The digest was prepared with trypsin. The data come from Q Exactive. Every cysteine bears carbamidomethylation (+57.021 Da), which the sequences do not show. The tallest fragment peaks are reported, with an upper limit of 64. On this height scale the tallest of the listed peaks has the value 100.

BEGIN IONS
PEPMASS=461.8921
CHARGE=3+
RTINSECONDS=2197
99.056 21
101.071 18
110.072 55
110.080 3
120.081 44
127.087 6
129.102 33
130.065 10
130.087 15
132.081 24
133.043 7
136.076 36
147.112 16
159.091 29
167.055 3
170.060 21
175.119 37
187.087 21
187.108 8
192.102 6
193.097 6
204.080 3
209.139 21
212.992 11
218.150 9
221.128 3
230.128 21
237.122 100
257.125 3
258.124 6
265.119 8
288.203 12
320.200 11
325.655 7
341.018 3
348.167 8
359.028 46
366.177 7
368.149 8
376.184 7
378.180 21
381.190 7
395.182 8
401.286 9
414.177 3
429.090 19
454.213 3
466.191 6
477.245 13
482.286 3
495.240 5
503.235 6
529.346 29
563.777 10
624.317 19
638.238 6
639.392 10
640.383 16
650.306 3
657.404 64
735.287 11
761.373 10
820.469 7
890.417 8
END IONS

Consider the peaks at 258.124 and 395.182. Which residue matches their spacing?
The distance between the peaks is 137.058, which fits the residue mass of histidine (H), 137.059.

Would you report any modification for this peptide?
None.

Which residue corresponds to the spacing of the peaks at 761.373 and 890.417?
The match is glutamate (E): gap 129.044, residue mass 129.043.

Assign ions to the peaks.
110.072 -> immonium H, 120.081 -> immonium F, 129.102 -> y1-H2O, 130.087 -> y1-NH3, 133.043 -> immonium C(cam), 147.112 -> y1, 159.091 -> immonium W, 218.150 -> y2, 230.128 -> a2, 258.124 -> b2, 348.167 -> HVE-H2O internal, 366.177 -> HVE internal, 376.184 -> y9 3+, 378.180 -> y3, 381.190 -> y6 2+, 395.182 -> b3, 414.177 -> EHF internal, 454.213 -> b7 2+, 477.245 -> y4, 495.240 -> y8 2+, 503.235 -> HVEH internal, 563.777 -> y9 2+, 624.317 -> y5, 761.373 -> y6, 890.417 -> y7

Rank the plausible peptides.
AWHVEHFVCAK
Chance of being right: 98%